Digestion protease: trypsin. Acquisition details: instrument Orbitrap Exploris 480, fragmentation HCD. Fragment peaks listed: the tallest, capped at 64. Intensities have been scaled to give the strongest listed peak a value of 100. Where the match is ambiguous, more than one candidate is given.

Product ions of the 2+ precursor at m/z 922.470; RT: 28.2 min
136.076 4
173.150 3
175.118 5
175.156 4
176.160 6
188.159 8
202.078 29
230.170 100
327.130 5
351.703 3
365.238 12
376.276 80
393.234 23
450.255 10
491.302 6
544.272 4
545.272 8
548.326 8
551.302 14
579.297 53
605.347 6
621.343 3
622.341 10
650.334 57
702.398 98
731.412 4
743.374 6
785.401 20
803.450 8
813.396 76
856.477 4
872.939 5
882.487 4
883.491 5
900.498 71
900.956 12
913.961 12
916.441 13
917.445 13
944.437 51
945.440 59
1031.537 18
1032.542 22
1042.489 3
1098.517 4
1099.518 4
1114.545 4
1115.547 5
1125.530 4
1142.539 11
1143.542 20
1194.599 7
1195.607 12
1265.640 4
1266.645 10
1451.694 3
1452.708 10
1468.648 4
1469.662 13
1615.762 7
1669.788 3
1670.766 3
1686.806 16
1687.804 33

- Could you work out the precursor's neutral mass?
  The neutral mass is 1842.925 Da, from (m/z − 1.00728) × 2.

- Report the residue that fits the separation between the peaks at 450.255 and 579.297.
  They sit 129.042 apart, and that matches glutamate (E) (residue mass 129.043).

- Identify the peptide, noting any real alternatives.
  [TMT6plex]-YGEAYMPTPGGDK[TMT6plex] - near certain

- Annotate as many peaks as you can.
  376.276 = y1, 491.302 = y2, 548.326 = y3, 605.347 = y4, 702.398 = y5, 803.450 = y6, 900.498 = y7, 1031.537 = y8, 1194.599 = y9, 1265.640 = y10, 1451.694 = y12, 393.234 = b1, 450.255 = b2, 579.297 = b3, 650.334 = b4, 813.396 = b5, 944.437 = b6, 1142.539 = b8, 1468.648 = b12, 882.487 = y7-H2O, 365.238 = a1, 551.302 = a3, 622.341 = a4, 785.401 = a5, 916.441 = a6, 1114.545 = a8, 913.961 = p-NH3^2+, 327.130 = int PGGD, 136.076 = Imm-Y, 230.170 = intact tag, 917.445 = a6 iso1, 945.440 = b6 iso1, 1032.542 = y8 iso1